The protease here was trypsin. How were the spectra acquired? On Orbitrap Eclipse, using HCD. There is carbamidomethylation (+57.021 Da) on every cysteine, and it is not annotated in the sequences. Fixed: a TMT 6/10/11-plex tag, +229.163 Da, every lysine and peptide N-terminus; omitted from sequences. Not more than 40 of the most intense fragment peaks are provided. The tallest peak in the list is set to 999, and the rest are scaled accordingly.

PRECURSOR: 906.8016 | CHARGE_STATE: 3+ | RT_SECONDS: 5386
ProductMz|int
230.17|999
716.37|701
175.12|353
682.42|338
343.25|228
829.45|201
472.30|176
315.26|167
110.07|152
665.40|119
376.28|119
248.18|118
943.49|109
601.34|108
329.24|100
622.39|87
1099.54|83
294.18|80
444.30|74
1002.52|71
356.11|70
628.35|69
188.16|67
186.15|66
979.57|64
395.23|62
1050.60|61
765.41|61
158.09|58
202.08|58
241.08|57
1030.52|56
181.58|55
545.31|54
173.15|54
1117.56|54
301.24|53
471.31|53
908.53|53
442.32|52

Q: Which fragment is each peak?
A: 175.12: y1+ | 682.42: y6+ | 343.25: b1+ | 472.30: b2+ | 601.34: b3+ | 716.37: b4+ | 829.45: b5+ | 943.49: b6+ | 1030.52: b7+ | 1117.56: b8+ | 158.09: y1-NH3+ | 665.40: y6-NH3+ | 908.53: y8-NH3+ | 979.57: y9-NH3+ | 1050.60: y10-NH3+ | 1099.54: b8-H2O+ | 315.26: a1+ | 444.30: a2+ | 202.08: int(NS) | 294.18: int(PPV) | 395.23: int(PPVT) | 230.17: intact tag

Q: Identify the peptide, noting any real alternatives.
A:
* LEEDINSSMTNSTAASRPPVTLR [99%]

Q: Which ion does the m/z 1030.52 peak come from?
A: It is b7+ at m/z 1030.52: the first 7 residues (LEEDINS), charge 1+.

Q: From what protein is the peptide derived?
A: Poly(rC)-binding protein 1 (Pcbp1, P60335), residues 79 to 101.

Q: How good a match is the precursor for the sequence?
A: A theoretical m/z of 906.8025 puts the error at -1.0 ppm.